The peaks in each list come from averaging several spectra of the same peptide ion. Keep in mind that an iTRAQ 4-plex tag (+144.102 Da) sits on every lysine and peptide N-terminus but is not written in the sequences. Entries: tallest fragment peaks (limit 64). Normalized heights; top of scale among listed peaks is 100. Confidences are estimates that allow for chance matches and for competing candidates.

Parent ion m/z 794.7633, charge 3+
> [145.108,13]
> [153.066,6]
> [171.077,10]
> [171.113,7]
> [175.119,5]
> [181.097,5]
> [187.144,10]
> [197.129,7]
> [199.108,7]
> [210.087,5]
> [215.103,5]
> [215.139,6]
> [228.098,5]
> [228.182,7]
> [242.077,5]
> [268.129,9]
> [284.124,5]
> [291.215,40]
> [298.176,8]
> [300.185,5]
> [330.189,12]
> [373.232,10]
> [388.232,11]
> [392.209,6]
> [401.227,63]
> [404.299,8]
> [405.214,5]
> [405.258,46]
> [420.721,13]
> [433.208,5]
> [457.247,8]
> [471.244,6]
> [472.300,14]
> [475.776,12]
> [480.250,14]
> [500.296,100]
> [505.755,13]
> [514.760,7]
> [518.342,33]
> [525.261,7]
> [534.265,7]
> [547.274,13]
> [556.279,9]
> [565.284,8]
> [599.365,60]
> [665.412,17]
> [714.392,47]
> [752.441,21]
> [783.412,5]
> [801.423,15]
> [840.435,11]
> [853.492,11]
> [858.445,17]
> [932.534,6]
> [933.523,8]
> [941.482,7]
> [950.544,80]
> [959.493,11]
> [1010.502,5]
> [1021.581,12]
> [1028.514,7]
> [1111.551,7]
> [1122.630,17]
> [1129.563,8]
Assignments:
mz,ion
291.215,y1
405.258,y2
518.342,y3
665.412,y4
752.441,y5
853.492,y6
950.544,y7
475.776,y7^2
1021.581,y8
1122.630,y9
330.189,b2
401.227,b3
500.296,b4
599.365,b5
714.392,b6
801.423,b7
858.445,b8
959.493,b9
388.232,y2-17
932.534,y7-18
933.523,y7-17
783.412,b7-18
840.435,b8-18
941.482,b9-18
1028.514,b10-18
1129.563,b11-18
373.232,a3
472.300,a4
171.113,AV internal
181.097,PT-18 internal
187.144,TI-28 internal
197.129,TI-18 internal
199.108,PT internal
215.103,VD internal
215.139,TI internal
433.208,PTSF internal
145.108,intact tag
Possible identities:
  ANAVVDSGTSTITAPTSFLNK (almost certain, 99%)
Matched intensity: 79%
From protein: Plasmepsin IV (PMIV, Q8IM16)
Species: Plasmodium falciparum

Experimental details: The sample was prepared from Plasmodium falciparum. Fragmentation method: HCD.